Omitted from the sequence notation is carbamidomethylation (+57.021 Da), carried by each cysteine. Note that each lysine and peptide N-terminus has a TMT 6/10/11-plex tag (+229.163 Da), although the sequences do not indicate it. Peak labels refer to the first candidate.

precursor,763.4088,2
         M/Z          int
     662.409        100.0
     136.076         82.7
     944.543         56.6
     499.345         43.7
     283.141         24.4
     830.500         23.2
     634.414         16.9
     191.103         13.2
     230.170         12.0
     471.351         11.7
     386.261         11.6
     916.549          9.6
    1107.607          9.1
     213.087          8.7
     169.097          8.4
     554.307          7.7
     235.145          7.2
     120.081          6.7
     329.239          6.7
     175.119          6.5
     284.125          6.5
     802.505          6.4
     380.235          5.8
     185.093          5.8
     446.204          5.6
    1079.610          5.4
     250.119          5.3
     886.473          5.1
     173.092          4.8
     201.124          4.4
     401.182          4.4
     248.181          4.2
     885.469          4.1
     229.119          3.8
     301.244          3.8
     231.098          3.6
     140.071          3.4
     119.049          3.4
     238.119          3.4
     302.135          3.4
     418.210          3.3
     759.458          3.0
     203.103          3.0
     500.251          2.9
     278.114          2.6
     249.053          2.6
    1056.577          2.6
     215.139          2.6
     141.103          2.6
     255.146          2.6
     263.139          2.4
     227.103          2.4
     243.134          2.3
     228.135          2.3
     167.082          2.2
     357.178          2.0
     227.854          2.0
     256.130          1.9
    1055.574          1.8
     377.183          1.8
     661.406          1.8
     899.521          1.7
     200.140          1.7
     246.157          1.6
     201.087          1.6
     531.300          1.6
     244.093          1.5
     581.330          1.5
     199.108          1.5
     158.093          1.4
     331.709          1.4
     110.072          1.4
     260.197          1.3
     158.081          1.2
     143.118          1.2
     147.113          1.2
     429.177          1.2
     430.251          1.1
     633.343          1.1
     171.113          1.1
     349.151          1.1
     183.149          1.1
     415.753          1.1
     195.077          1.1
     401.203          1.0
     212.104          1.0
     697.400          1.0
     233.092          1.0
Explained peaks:
y2+: 191.103
b1+: 329.239
b2+: 386.261
b3+: 499.345
b4+: 662.409
b5+: 759.458
b6+: 830.500
b7+: 944.543
b8+: 1107.607
y2-H2O+: 173.092
y3-H2O+: 302.135
y4-H2O+: 401.203
a1+: 301.244
a3+: 471.351
a4+: 634.414
a6+: 802.505
a7+: 916.549
a8+: 1079.610
internal-PA-CO: 141.103
internal-GL-CO: 143.118
internal-PA: 169.097
internal-GL: 171.113
internal-VE-CO: 201.124
internal-ET-CO: 203.103
internal-ET-H2O: 213.087
internal-VE: 229.119
internal-ET: 231.098
internal-YV-CO: 235.145
internal-NY-CO: 250.119
internal-YV: 263.139
internal-NY: 278.114
internal-PAN: 283.141
internal-ANY: 349.151
internal-NYV: 377.183
internal-YPAN: 446.204
Imm-Y: 136.076
tag ion: 230.170
Proposed peptides:
- VGLYPANYVETA 99%
Modifications: only the fixed ones
Formula: C68[13C]4H109N14[15N]O21
Calculated monoisotopic mass: 1524.8027 Da
Error: +0.2 ppm
Intensity explained: 79%
Bonds covered: 9 of 11
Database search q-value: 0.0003
From protein: Syndapin, isoform C (Synd, A0A0B4KH28)
Organism: Drosophila melanogaster
Precursor neutral mass: 1524.803 Da
Residues the ladder does not order: V9-E10, T11-A12

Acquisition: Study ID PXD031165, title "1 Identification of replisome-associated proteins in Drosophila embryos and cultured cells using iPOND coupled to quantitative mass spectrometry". Species sampled: Drosophila melanogaster. Recorded for this sample: extract: iPOND streptavidin pull-down of EdU-labelled nascent chromatin; multiplexed conditions: EdU pulse and thymidine chase replicates. Protein cleavage by trypsin. Fragmentation technique: HCD.